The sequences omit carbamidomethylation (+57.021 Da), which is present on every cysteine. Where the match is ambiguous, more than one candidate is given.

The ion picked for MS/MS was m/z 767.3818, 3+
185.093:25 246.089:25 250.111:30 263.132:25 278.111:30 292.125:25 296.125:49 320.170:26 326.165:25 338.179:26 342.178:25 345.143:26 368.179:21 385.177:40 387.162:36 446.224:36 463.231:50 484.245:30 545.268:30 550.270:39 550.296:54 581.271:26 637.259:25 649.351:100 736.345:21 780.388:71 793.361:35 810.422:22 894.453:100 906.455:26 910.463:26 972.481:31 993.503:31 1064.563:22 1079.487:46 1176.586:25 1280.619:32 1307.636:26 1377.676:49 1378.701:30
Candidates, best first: {"NYGGVYVGLPSEAVNMVSSQTK": 0.90}
Modified residues: none; Elemental formula: C100H158N26O34S; Theoretical neutral mass: 2299.1154 Da; Mass error: +3.5 ppm; Intensity explained: 39%; From protein: Overexpressed in colon carcinoma 1 protein (OCC1, Q8TAD7); Protein positions: 37-58
Fragment ions: b2 (278.111) | y4-NH3 (446.224) | b6-NH3 (637.259) | y6 (649.351) | b7-NH3 (736.345) | y7 (780.388) | b8-NH3 (793.361) | y8 (894.453) | y9 (993.503) | y12 (1280.619) | b13 (1307.636) | y13 (1377.676)

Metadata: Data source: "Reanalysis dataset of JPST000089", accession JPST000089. Source organism: Homo sapiens. Sample details: strain: TIG-120; material: dermal fibroblast cells. Enzymatic digestion was performed using trypsin. MS instrument: TripleTOF 5600.